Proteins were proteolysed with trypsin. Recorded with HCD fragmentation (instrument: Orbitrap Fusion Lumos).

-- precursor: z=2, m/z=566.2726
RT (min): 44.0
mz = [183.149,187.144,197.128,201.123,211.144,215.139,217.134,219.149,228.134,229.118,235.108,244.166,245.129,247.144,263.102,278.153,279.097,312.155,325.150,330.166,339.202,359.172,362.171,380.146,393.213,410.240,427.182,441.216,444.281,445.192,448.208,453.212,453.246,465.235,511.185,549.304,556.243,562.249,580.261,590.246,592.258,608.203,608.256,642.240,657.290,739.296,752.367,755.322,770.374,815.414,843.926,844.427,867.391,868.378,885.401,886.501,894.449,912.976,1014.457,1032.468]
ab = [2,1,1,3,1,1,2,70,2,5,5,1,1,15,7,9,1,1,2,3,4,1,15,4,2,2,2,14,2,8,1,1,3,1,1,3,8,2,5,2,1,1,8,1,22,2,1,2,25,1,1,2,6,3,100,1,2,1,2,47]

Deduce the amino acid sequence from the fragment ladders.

Precursor neutral mass is 1130.531 Da (m/z 566.2726, charge state 2+).

y ions read from the C-terminal end; the starting point is water plus a proton (19.018):
y2 278.153: +259.135 = possibly K + M
y3 441.216: +163.063 = Y
y4 556.243: +115.027 = D
y5 657.290: +101.047 = T
y6 770.374: +113.084 = L/I
y7 885.401: +115.027 = D
y8 1032.468: +147.067 = F
The whole peptide (MH+) lies 99.07 above the last y ion, matching V

Stepping through the b ions from the N-terminus, beginning from a proton (1.007):
b2 247.144: +246.137 = possibly F + V
b3 362.171: +115.027 = D

So far the sequence reads VFDLTDY<259.135>, with masses in place of the unread parts. I and L are not distinguished.

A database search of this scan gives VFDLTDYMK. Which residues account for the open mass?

259.135 Da is MK, whose residues add up to 259.135.
Its calculated mass is 1130.532 Da, and the precursor gives 1130.531.

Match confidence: confident
Peak assignments: y2 +MK at 278.153 | y3 +Y at 441.216 | y4 +D at 556.243 | y5 +T at 657.290 | y6 +L at 770.374 | y7 +D at 885.401 | y8 +F at 1032.468 | b2 +VF at 247.144 | b3 +D at 362.171 | y6-H2O at 752.367 | y7-H2O at 867.391 | y7-NH3 at 868.378 | y8-H2O at 1014.457 | a2 at 219.149 | internal LT-CO at 187.144 | internal LT-H2O at 197.128 | internal DL-CO at 201.123 | internal LT at 215.139 | internal DL at 229.118 | internal FD-CO at 235.108 | internal FD at 263.102 | internal DY at 279.097 | internal DLT-H2O at 312.155 | internal DLT at 330.166 | internal TDY at 380.146 | internal DLTD at 445.192 | internal TDYM at 511.185